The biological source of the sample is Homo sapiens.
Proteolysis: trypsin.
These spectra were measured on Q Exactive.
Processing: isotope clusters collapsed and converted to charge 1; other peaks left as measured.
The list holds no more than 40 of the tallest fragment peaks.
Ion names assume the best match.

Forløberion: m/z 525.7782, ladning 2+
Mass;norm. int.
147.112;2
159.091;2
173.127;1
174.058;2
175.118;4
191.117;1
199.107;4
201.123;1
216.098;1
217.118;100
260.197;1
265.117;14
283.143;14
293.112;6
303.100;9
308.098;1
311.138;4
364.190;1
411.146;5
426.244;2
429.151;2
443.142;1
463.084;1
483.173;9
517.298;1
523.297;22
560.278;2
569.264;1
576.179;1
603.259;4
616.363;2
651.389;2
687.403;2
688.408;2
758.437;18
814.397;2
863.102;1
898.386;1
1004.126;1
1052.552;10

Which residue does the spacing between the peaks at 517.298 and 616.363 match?
Observed 99.065, residue mass 99.068, matched to valine (V).

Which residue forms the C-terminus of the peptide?
K (lysine).

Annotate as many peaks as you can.
- y1, 147.112
- y2, 260.197
- a2, 265.117
- b2, 293.112
- y4, 517.298
- y5, 616.363
- y6, 687.403
- y7, 758.437

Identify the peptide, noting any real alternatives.
YEAAVEQLK [0.99]

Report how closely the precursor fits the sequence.
A theoretical m/z of 525.7769 puts the error at +2.4 ppm.

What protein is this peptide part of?
ATPase family AAA domain-containing protein 3A (ATAD3A, Q9NVI7), residues 96 to 104 (other genes whose proteins hold it: 1).

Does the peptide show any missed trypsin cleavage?
The peptide contains none.

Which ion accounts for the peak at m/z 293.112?
The annotation at m/z 293.112 is b2, which stands for the first 2 residues (YE), charge 1+.